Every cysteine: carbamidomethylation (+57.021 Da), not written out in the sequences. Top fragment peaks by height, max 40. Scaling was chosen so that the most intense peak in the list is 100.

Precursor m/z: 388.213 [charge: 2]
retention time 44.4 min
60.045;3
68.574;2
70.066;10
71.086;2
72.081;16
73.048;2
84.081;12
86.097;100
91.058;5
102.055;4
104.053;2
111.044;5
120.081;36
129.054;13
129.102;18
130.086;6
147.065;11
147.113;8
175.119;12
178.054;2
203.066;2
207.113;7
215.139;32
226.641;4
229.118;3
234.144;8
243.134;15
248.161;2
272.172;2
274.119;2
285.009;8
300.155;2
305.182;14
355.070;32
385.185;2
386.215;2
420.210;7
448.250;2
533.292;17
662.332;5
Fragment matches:
147.11 → y1
234.14 → y2
305.18 → y3
420.21 → y4
533.29 → y5
662.33 → y6
243.13 → b2
129.10 → y1-H2O
130.09 → y1-NH3
215.14 → a2
229.12 → internal LD
300.16 → internal LDA
60.05 → imm S
84.08 → imm K-NH3
86.10 → imm L/I
102.06 → imm E
Assignment: LELDASK
Posterior probability: 0.99
Other contenders: -
Formula: C33H58N8O13 | Bond coverage: 6 of 6 | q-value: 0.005 | Measured neutral mass: 774.411 Da

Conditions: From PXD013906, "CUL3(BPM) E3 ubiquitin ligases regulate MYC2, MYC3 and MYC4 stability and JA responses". Source organism: Arabidopsis thaliana. The study asks which proteins associate with the BPM substrate adaptors of CUL3-based E3 ubiquitin ligases that regulate the jasmonate transcription factors MYC2, MYC3 and MYC4. GFP-BPM6 complexes were immunoprecipitated from transgenic Arabidopsis seedlings with anti-GFP beads, with anti-HA beads as negative controls, in biological duplicates each split into three affinity purification replicates. Recorded for this sample: material: seedlings; genotype: 35S:GFP-BPM6 overexpression; extract: co-immunoprecipitation. Cleavage enzyme: trypsin. Mass spectrometer used: Q Exactive.